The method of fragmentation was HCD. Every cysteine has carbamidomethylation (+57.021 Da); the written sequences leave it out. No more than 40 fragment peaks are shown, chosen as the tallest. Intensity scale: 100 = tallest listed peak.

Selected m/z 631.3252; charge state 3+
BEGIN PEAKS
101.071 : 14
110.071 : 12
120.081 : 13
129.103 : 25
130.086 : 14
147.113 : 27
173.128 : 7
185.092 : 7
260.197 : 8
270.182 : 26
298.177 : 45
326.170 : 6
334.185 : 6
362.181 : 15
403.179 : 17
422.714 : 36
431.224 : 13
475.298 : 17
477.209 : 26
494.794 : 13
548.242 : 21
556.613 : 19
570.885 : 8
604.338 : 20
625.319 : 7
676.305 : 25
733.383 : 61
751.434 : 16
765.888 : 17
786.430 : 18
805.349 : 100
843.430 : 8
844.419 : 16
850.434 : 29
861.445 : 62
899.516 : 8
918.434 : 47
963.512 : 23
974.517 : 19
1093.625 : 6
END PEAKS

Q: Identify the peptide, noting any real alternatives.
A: (-17.03)-QLHDAQELLQEETRAK [0.99]

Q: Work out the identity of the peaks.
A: 101.071: Q immonium, 110.071: H immonium, 129.103: y1-H2O+, 130.086: y1-NH3+, 147.113: y1+, 334.185: a3+, 362.181: b3+, 403.179: b7++, 422.714: y7-NH3++, 431.224: y7++, 475.298: y4+, 477.209: b4+, 548.242: b5+, 556.613: y14+++, 604.338: y5+, 625.319: prec-H2O+++, 676.305: b6+, 733.383: y6+, 765.888: y13++, 805.349: b7+, 843.430: y7-H2O+, 844.419: y7-NH3+, 861.445: y7+, 918.434: b8+, 974.517: y8+